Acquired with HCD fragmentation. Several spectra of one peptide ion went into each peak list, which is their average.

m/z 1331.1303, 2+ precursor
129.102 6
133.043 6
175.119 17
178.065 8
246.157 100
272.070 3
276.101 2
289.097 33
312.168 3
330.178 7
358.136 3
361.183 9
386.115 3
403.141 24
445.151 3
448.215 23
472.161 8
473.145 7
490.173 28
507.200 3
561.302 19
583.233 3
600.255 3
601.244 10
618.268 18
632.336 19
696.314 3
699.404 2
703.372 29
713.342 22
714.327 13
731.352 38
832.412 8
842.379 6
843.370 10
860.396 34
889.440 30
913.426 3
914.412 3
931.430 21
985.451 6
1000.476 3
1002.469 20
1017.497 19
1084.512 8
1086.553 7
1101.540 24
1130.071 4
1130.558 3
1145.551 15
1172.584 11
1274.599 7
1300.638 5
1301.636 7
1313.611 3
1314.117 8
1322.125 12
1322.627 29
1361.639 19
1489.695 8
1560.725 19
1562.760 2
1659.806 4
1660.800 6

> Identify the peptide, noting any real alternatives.
C[Carbamidomethyl]QNSKLEAAVAQSEQQGEAALSDAR
Assignment confidence: 0.99

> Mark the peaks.
175.119 = y1; 246.157 = y2; 361.183 = y3; 448.215 = y4; 561.302 = y5; 632.336 = y6; 703.372 = y7; 832.412 = y8; 889.440 = y9; 1017.497 = y10; 1145.551 = y11; 1274.599 = y12; 1361.639 = y13; 1489.695 = y14; 1560.725 = y15; 1659.806 = y16; 1086.553 = y21^2; 1130.071 = y22^2; 289.097 = b2; 403.141 = b3; 490.173 = b4; 618.268 = b5; 731.352 = b6; 860.396 = b7; 931.430 = b8; 1002.469 = b9; 1101.540 = b10; 1172.584 = b11; 1300.638 = b12; 1000.476 = y10-17; 272.070 = b2-17; 386.115 = b3-17; 472.161 = b4-18; 473.145 = b4-17; 600.255 = b5-18; 601.244 = b5-17; 713.342 = b6-18; 714.327 = b6-17; 842.379 = b7-18; 843.370 = b7-17; 913.426 = b8-18; 914.412 = b8-17; 985.451 = b9-17; 1084.512 = b10-17; 133.043 = a1; 1322.125 = parent-18^2; 1322.627 = parent-17^2; 312.168 = internal NSK-18; 330.178 = internal NSK; 1130.558 = y22^2 iso1; 1301.636 = b12 iso1; 1660.800 = y16 iso1

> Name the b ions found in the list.
b2, b3, b4, b5, b6, b7, b8, b9, b10, b11 and b12.